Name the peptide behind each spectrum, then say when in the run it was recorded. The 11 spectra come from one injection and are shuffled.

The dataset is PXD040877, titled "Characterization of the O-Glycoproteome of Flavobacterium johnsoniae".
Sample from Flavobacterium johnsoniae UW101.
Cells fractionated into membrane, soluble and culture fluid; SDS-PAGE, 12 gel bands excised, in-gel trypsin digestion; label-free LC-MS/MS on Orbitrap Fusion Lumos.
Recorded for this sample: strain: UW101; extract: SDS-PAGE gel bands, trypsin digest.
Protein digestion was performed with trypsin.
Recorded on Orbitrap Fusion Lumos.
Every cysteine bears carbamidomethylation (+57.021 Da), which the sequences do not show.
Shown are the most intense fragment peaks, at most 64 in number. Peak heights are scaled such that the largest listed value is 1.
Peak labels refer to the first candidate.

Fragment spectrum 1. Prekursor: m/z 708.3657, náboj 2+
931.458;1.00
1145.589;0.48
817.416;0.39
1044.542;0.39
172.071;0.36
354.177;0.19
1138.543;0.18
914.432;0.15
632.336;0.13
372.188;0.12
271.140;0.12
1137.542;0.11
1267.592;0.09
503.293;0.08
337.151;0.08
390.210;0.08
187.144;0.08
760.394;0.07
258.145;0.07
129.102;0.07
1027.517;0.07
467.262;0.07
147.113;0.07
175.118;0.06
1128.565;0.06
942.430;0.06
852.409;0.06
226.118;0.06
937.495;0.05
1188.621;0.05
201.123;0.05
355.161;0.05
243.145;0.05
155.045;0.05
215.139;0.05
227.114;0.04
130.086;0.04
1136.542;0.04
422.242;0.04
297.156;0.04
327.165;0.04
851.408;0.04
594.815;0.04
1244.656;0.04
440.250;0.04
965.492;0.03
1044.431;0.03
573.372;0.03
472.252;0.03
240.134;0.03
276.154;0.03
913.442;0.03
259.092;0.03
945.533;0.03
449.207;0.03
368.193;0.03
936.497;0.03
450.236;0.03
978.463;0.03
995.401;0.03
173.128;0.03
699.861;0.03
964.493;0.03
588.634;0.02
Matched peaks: 931.46: y8 | 1145.59: y10 | 817.42: y7 | 1044.54: y9 | 172.07: b2 | 354.18: b4-H2O | 914.43: y8-NH3 | 632.34: y5 | 372.19: b4 | 271.14: b3 | 503.29: y4 | 390.21: y3 | 187.14: int. TI-CO | 760.39: y6 | 1027.52: y9-NH3 | 467.26: b5-H2O | 175.12: y1 | 1128.57: y10-NH3 | 201.12: int. VT | 355.16: b4-NH3 | 243.15: a3 | 155.05: b2-NH3 | 215.14: int. TI | 1244.66: y11 | 913.44: b9 | 173.13: int. VT-CO
Best hit: GNVTINGQELNTR, very high
Eluted at 26.1 min

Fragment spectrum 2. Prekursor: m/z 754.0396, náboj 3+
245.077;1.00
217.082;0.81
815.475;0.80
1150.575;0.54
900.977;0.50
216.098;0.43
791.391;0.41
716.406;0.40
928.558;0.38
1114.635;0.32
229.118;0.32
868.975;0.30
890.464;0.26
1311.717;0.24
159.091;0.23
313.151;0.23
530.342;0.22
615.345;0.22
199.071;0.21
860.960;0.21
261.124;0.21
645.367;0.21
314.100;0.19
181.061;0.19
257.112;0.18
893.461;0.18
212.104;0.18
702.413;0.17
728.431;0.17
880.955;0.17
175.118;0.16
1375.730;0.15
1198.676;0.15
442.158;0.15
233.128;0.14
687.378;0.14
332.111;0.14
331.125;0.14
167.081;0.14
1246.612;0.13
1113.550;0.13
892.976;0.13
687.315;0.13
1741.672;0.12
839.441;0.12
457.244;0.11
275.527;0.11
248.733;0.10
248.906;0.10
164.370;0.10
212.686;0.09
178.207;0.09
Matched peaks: 245.08: b2 | 217.08: a2 | 815.48: y7 | 900.98: y15(2+) | 216.10: int. SQ | 716.41: y6 | 928.56: y8 | 1114.64: y9 | 868.98: y15-CH4SO(2+) | 1311.72: y11-CH4SO | 159.09: imm. W | 313.15: int. SQP | 530.34: y4 | 645.37: y5 | 314.10: b3-H2O | 212.10: int. PN | 442.16: b4-H2O | 332.11: b3 | 687.32: int. PNTLNM(+15.99)
Best hit: DESQPNTLNM(+15.99)WIVADNLRK, very high
Eluted at 37.7 min

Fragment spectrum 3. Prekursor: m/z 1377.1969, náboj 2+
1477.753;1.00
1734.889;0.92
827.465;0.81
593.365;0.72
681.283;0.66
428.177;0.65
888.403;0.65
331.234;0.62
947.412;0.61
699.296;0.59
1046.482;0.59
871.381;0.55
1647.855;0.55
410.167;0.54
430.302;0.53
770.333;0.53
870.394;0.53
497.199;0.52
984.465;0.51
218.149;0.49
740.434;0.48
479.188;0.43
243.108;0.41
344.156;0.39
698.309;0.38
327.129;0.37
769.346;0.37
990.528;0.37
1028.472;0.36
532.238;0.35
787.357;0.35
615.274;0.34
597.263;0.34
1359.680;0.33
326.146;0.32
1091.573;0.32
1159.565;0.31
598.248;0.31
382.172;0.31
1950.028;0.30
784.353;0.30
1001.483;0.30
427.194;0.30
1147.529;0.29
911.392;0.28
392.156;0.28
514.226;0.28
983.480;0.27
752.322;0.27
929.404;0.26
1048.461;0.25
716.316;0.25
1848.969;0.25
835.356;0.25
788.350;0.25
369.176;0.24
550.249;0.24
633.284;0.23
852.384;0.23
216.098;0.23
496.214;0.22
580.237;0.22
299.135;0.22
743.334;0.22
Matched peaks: 1477.75: y13 | 1734.89: y16 | 827.47: y7 | 593.37: y5 | 428.18: b4-NH3 | 888.40: b9-H2O | 331.23: y3 | 1647.86: y15 | 430.30: y4 | 218.15: y2 | 740.43: y6 | 243.11: b2 | 344.16: b3 | 327.13: b3-NH3 | 990.53: y8 | 532.24: b5 | 787.36: b8-H2O | 615.27: b6-H2O | 1359.68: b14-H2O | 326.15: b3-H2O | 1091.57: y9 | 1001.48: b10-H2O | 427.19: b4-H2O | 514.23: b5-H2O | 716.32: b7-H2O | 550.25: int. PSTTY | 633.28: b6 | 216.10: int. NT
Best hit: QNTTSTTATISGLTPSTTYSFYVIAK, very high
Eluted at 43.0 min

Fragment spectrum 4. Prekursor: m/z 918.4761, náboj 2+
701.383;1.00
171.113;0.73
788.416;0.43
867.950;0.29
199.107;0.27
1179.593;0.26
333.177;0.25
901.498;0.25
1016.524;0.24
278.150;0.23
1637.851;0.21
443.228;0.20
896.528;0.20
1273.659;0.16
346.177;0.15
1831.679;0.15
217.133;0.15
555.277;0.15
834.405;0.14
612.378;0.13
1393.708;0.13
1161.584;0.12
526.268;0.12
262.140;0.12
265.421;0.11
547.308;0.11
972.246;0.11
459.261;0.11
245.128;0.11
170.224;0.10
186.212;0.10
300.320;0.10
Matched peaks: 701.38: y7 | 171.11: a2 | 788.42: y8 | 867.95: y16(2+) | 199.11: b2 | 1179.59: y11 | 333.18: y3 | 901.50: y9 | 1016.52: y10 | 278.15: b3-H2O | 1637.85: y15 | 443.23: b4 | 346.18: int. PFT | 217.13: int. PF-CO | 555.28: int. PGTLAD | 1393.71: y13 | 1161.58: y11-H2O | 526.27: b5-H2O | 262.14: y2 | 547.31: y5 | 459.26: int. PFTL | 245.13: int. PF
Best hit: TPPFTLYDLSPGTLADK, very high
Eluted at 43.8 min

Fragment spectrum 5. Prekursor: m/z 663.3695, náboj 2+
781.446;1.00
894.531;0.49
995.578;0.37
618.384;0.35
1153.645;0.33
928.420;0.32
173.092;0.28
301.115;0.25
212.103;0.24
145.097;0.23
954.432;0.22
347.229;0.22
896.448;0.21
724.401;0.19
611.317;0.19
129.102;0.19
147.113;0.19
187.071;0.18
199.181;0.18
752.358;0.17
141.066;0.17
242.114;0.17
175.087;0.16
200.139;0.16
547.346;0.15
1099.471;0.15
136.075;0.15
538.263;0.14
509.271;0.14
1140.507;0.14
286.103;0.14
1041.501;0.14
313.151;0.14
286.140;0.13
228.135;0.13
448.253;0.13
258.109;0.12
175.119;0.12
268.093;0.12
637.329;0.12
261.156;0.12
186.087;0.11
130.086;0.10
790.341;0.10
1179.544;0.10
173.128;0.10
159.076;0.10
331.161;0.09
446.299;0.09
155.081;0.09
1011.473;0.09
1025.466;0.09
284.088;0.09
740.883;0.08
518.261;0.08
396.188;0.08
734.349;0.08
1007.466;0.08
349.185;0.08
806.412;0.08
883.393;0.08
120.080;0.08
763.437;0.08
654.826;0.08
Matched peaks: 781.45: y7 | 894.53: y8 | 995.58: y9 | 618.38: y6 | 1153.65: y11 | 173.09: b2 | 212.10: b3-H2O | 145.10: a2 | 347.23: y3 | 129.10: y1-H2O | 147.11: y1 | 141.07: int. TG-H2O | 547.35: y5 | 136.08: imm. Y | 313.15: b4-H2O | 130.09: y1-NH3 | 159.08: int. TG | 331.16: b4 | 446.30: y4 | 155.08: b2-H2O | 763.44: y7-H2O
Best hit: ATGTTLYATVTVK, very high
Eluted at 30.4 min

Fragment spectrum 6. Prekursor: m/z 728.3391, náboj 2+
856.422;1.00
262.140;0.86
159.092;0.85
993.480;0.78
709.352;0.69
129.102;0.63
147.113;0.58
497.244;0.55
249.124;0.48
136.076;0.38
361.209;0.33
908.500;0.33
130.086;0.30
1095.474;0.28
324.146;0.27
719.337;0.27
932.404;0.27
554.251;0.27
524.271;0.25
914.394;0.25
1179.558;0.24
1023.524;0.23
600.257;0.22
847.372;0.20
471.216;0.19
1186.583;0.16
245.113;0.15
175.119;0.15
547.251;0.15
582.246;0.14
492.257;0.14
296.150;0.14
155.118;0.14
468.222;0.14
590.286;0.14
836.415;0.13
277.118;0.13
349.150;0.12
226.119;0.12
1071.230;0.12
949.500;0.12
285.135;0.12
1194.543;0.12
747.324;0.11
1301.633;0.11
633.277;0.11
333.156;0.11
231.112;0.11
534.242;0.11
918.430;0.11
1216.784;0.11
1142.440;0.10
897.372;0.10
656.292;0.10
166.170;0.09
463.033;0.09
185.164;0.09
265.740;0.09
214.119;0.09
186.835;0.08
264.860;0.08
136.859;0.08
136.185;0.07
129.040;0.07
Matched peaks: 856.42: y7 | 262.14: y2 | 159.09: imm. W | 993.48: y8 | 709.35: y6 | 129.10: y1-H2O | 147.11: y1 | 497.24: y8(2+) | 249.12: a2 | 136.08: imm. Y | 361.21: y3 | 130.09: y1-NH3 | 1095.47: b8 | 324.15: int. WH | 719.34: prec-H2O(2+) | 932.40: b7 | 524.27: y4 | 914.39: b7-H2O | 1179.56: y9 | 600.26: b4 | 471.22: int. FWH | 245.11: y2-NH3 | 582.25: b4-H2O | 296.15: int. WH-CO | 590.29: y9(2+) | 277.12: b2 | 349.15: int. GQY | 285.14: int. HF | 1194.54: b9 | 747.32: b5 | 333.16: int. FGQ
Best hit: EFWHFGQYVDK, very high
Eluted at 35.1 min

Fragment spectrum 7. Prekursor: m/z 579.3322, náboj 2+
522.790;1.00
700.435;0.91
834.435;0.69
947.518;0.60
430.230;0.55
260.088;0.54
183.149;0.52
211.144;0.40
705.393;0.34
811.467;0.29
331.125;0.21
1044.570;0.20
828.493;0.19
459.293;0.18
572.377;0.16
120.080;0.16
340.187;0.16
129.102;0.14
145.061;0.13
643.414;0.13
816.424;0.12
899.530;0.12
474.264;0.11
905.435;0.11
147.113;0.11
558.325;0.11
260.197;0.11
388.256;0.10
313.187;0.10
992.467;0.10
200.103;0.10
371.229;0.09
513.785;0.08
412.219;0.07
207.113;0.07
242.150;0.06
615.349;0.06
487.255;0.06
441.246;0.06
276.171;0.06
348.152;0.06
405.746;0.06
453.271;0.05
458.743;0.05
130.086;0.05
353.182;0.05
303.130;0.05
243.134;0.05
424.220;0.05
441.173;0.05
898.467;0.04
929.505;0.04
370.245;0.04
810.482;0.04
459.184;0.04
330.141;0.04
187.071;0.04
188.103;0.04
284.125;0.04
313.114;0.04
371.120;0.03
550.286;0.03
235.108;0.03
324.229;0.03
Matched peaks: 522.79: y9(2+) | 834.44: y7 | 947.52: y8 | 430.23: y4 | 183.15: a2 | 211.14: b2 | 705.39: y6 | 1044.57: y9 | 120.08: imm. F | 340.19: int. PLE | 129.10: y1-H2O | 816.42: y7-H2O | 474.26: y8(2+) | 147.11: y1 | 558.33: y5 | 513.79: y9-H2O(2+) | 412.22: y4-H2O | 615.35: int. PLEFK | 487.26: int. PLEF | 276.17: int. FK | 453.27: b4 | 130.09: y1-NH3 | 243.13: int. LE | 929.51: y8-H2O | 187.07: int. GE | 284.13: int. PGE | 324.23: b3
Best hit: LPLEFKPGEK, very high
Probable co-eluting peptide: SGDAQGALAQLK (2+, m/z 579.81): 145.06: b2 | 260.09: b3 | 260.20: y2 | 331.13: b4 | 388.26: y3 | 459.18: b5 | 459.29: y4 | 572.38: y5 | 643.41: y6 | 700.44: y7 | 828.49: y8 | 899.53: y9
Eluted at 27.1 min

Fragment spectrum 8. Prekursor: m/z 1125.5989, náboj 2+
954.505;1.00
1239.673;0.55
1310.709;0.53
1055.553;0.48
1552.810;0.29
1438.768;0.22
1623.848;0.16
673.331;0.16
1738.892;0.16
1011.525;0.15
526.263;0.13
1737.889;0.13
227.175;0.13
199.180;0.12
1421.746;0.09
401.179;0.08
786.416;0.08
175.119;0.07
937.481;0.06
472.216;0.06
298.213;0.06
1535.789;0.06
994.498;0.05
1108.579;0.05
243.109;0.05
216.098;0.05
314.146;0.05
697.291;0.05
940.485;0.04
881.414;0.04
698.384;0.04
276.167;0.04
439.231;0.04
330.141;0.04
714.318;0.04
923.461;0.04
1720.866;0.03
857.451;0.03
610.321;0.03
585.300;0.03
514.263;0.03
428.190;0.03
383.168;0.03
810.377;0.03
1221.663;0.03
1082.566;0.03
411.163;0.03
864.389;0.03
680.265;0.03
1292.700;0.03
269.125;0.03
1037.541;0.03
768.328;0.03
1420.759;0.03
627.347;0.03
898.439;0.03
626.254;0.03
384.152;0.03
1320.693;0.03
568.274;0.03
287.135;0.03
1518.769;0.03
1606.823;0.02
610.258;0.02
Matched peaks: 954.51: y8 | 1239.67: y11 | 1310.71: y12 | 1055.55: y9 | 1552.81: y14 | 1438.77: y13 | 1623.85: y15 | 673.33: y5 | 1738.89: y16 isotope | 1011.53: b10 | 526.26: y4 | 1737.89: y16 | 227.18: b2 | 199.18: a2 | 1421.75: y13-NH3 | 401.18: int. ASQN | 786.42: y6 | 175.12: y1 | 937.48: y8-NH3 | 298.21: b3 | 1535.79: y14-NH3 | 994.50: b10-NH3 | 1108.58: y10-H2O | 243.11: int. QN | 216.10: int. SQ | 314.15: int. QNA | 940.49: b9 | 698.38: b7 | 276.17: y2 | 439.23: y3 | 330.14: int. SQN | 923.46: b9-NH3 | 1720.87: y16-NH3 | 857.45: y7 | 610.32: b6-NH3 | 428.19: int. QNAN | 1221.66: y11-H2O | 1292.70: y12-H2O | 269.13: int. ASQ-H2O | 1037.54: y9-H2O | 1420.76: y13-H2O | 627.35: b6 | 287.14: int. ASQ | 1606.82: y15-NH3
Best hit: IIASQNANQALATPALFSYTR, very high
Eluted at 40.3 min

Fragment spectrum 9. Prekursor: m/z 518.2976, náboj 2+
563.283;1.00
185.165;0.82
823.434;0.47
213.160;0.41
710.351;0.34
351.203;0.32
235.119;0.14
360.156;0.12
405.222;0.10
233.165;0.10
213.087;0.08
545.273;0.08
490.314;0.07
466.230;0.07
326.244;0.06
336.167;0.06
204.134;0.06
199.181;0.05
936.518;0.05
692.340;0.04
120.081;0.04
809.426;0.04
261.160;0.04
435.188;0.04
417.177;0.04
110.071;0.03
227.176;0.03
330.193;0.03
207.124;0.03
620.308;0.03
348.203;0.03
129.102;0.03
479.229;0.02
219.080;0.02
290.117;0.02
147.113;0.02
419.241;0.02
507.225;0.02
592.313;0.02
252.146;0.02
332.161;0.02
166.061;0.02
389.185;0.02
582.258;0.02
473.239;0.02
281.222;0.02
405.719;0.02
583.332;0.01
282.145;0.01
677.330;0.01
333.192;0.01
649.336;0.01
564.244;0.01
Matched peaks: 563.28: y5 | 185.17: a2 | 823.43: y7 | 213.16: b2 | 710.35: y6 | 351.20: y3 | 360.16: int. FPD | 233.17: int. LF-CO | 213.09: int. PD | 545.27: y5-H2O | 466.23: y4 | 326.24: b3 | 204.13: y2 | 199.18: int. IL-CO | 936.52: y8 | 692.34: y6-H2O | 120.08: imm. F | 261.16: int. LF | 417.18: int. PDFG | 227.18: int. IL | 129.10: y1-H2O | 147.11: y1 | 507.23: int. FPDF | 473.24: int. LFPD | 282.15: y5(2+) | 333.19: y3-H2O
Best hit: VILFPDFGK, very high
Eluted at 41.3 min

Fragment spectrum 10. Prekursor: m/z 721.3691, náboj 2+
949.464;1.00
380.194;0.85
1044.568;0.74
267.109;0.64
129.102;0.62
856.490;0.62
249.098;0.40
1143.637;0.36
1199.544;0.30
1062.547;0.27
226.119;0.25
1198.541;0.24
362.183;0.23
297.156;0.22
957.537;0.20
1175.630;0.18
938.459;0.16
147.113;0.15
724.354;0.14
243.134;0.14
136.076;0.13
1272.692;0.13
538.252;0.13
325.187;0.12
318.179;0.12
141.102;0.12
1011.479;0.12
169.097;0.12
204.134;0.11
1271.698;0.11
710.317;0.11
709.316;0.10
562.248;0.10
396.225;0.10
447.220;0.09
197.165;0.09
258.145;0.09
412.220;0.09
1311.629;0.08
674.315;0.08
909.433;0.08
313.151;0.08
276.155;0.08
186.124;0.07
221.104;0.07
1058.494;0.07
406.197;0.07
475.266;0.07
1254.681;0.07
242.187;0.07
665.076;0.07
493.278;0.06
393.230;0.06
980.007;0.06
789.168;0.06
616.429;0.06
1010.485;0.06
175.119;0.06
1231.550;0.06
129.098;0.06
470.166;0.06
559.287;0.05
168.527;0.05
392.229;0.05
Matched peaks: 949.46: y8 | 380.19: b3 | 267.11: b2 | 129.10: y1-H2O | 249.10: b2-H2O | 1062.55: y9 | 362.18: b3-H2O | 1175.63: y10 | 147.11: y1 | 724.35: y6 | 538.25: y4 | 258.15: y2-H2O | 412.22: int. PQSV | 674.32: int. PQSVFD | 313.15: int. PQS | 276.16: y2 | 475.27: b4-H2O | 493.28: b4 | 559.29: int. PQSVF
Best hit: EHIIPQSVFDEK, very high
Probable co-eluting peptide: KIGMTSIFDENGK (2+, m/z 720.36): 204.13: y2 | 242.19: b2 | 318.18: y3 | 447.22: y4 | 562.25: y5 | 709.32: y6 | 909.43: y8 | 1010.49: y9 | 1198.54: y11 | 1311.63: y12
Eluted at 30.7 min

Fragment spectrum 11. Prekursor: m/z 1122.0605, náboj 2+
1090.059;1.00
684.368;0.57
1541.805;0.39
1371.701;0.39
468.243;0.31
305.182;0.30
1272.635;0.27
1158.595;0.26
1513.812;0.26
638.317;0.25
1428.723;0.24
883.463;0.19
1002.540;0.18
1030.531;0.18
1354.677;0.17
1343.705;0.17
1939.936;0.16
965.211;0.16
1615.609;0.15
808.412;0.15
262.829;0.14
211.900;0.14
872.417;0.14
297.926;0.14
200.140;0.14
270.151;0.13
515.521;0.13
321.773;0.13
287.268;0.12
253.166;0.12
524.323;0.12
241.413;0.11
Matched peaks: 1090.06: prec-CH4SO(2+) | 684.37: b6 | 1541.81: b15 | 1371.70: b13 | 468.24: y4 | 305.18: y3 | 1272.64: b12 | 1158.60: b11 | 1513.81: a15 | 638.32: y6-CH4SO | 1428.72: b14 | 883.46: b9 | 1002.54: a10 | 1030.53: b10 | 1354.68: b13-NH3 | 1343.71: a13 | 872.42: y8 | 200.14: y2-H2O | 253.17: b2-NH3
Best hit: LREGLDAAGFQNVGIM(+15.99)SYSAK, very high
Eluted at 34.0 min